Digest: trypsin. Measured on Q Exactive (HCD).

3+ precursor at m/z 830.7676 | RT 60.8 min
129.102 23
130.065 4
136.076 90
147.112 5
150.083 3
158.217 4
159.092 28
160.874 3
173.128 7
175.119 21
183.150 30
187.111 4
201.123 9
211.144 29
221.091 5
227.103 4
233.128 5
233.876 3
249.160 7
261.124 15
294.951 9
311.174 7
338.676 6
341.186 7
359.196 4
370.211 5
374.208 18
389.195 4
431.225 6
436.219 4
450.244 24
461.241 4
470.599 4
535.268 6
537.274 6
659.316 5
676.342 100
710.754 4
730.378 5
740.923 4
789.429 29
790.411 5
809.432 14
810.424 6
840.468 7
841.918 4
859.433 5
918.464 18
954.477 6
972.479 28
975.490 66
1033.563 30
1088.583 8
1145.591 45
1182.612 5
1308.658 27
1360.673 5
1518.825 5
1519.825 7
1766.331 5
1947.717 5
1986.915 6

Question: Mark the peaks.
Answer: 175.12 y1 +R; 450.24 y4 +GFA; 676.34 y6 +PQ[Deamidated]; 338.68 y6 2+; 789.43 y7 +L; 918.46 y8 +E; 975.49 y9 +G; 1088.58 y10 +L; 1145.59 y11 +G; 1308.66 y12 +Y; 1518.83 y14 +PL; 221.09 b2 +YG; 436.22 b4 +KS; 809.43 b7 +PYL; 972.48 b8 +Y; 535.27 b9 2+ +P; 1182.61 b10 +L; 659.32 y6-NH3; 954.48 b8-H2O; 183.15 internal PL-CO; 211.14 internal PL; 227.10 internal PQ[Deamidated]; 233.13 internal PY-CO; 261.12 internal PY; 370.21 internal GKSP; 374.21 internal PYL; 431.23 internal PLYG; 461.24 internal SPYL; 537.27 internal PYLY; 136.08 immonium Y; 1519.83 y14 isotope

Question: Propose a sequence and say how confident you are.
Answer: YGKSPYLYPLYGLGELPQ[Deamidated]GFAR - 0.95

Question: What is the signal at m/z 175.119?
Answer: m/z 175.119 is y1: the last residue (R), charge 1+.